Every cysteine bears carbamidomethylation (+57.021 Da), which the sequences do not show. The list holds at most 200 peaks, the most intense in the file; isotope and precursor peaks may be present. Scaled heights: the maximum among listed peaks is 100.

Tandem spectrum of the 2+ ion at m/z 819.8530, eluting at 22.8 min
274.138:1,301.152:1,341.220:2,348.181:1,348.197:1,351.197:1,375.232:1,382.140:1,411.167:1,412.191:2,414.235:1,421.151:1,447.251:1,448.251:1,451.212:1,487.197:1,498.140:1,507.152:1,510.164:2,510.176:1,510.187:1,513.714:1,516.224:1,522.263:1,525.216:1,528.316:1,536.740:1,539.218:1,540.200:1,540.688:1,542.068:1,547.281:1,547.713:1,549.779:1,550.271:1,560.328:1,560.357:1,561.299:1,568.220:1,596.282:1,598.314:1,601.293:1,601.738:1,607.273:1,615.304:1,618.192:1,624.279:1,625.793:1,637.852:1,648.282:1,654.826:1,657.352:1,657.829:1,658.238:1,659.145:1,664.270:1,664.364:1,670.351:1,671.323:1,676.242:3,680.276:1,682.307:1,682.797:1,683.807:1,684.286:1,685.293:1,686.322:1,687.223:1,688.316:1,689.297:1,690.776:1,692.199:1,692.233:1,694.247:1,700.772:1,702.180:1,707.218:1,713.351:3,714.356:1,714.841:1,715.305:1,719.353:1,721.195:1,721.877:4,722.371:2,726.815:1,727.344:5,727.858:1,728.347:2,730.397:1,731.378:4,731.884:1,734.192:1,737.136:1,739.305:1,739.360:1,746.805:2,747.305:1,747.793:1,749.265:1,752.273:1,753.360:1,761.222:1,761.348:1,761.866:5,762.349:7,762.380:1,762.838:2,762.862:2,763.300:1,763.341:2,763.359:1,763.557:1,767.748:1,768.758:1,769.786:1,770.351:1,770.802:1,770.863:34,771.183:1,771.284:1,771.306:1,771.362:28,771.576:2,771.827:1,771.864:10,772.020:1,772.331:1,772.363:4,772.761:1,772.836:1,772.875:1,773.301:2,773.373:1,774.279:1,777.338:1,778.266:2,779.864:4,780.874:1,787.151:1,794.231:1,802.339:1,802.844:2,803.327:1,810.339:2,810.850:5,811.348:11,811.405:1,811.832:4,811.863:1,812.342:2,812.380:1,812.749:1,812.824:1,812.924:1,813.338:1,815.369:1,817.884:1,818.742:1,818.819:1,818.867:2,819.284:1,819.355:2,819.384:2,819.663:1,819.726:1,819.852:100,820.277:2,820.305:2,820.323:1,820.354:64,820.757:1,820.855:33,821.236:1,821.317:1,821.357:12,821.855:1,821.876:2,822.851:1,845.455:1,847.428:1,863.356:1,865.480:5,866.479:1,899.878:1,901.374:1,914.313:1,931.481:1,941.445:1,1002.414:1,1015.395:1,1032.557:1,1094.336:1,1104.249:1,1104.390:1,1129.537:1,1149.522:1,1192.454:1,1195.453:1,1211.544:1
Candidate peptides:
#1 DARS(ph)PS(ph)PAHIVSNK 99%
Modifications: phosphorylation on S4 and phosphorylation on S6
Elemental formula: C62H105N21O27P2
Theoretical neutral mass: 1637.6964 Da
Mass error: -3.0 ppm
Share of listed intensity explained: 35%
Bonds covered: 8 of 13
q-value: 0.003
Species: Homo sapiens
Fragment matches: 819.85 precursor++; 770.86 precursor-H3PO4++; 811.35 precursor-NH3++; 762.35 y13++; 810.85 precursor-H2O++; 865.48 y8; 676.24 b6-H3PO4; 713.35 y13-H3PO4++; 412.19 b4-H3PO4; 773.30 b7-H3PO4; 746.81 b13++; 447.25 y4; 301.15 internal VSN; 510.18 b4; 1129.54 y10; 348.18 y3; 560.33 y5; 414.24 internal IVSN; 726.82 y12++; 747.31 b13++ iso1; 1192.45 b10; 866.48 y8 iso1

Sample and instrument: Species: Homo sapiens. The digestion used trypsin. Mass spectrometer used: autoflex.